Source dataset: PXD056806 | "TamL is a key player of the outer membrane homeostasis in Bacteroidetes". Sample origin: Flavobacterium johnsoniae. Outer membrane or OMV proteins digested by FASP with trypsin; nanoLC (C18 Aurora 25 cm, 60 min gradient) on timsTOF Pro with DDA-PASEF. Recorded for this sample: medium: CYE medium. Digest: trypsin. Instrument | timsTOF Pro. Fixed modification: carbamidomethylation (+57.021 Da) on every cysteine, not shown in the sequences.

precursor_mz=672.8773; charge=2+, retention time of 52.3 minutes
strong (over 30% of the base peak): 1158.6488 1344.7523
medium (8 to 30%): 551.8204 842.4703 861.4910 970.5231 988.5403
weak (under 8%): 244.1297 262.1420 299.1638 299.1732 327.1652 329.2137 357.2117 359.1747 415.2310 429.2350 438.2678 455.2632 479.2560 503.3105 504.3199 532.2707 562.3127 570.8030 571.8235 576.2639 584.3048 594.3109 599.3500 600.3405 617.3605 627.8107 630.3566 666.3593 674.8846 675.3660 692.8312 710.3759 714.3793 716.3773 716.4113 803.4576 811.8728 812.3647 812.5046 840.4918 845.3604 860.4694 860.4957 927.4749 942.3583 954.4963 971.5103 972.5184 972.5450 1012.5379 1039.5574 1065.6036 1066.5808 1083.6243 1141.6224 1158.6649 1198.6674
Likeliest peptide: SVGLQGSVNKIDK - confident
Mods: none | Precursor mass error: -0.6 ppm | Share of listed intensity explained: 64% | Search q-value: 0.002 | Peptide ends: one end was not made by the enzyme | Order taken from the database: S1-V2, S7-V8, D12-K13
Fragment ions:
244.1297 → b3
262.1420 → y2
299.1732 → int. GLQ
357.2117 → b4
503.3105 → y4
599.3500 → y5-H2O
600.3405 → y5-NH3
617.3605 → y5
710.3759 → b8-H2O
803.4576 → y7
842.4703 → y8-H2O
860.4957 → y8
970.5231 → b10
971.5103 → y9-NH3
988.5403 → y9
1065.6036 → b11-H2O
1066.5808 → b11-NH3
1083.6243 → b11
1141.6224 → y11-NH3
1158.6488 → y11
1344.7523 → precursor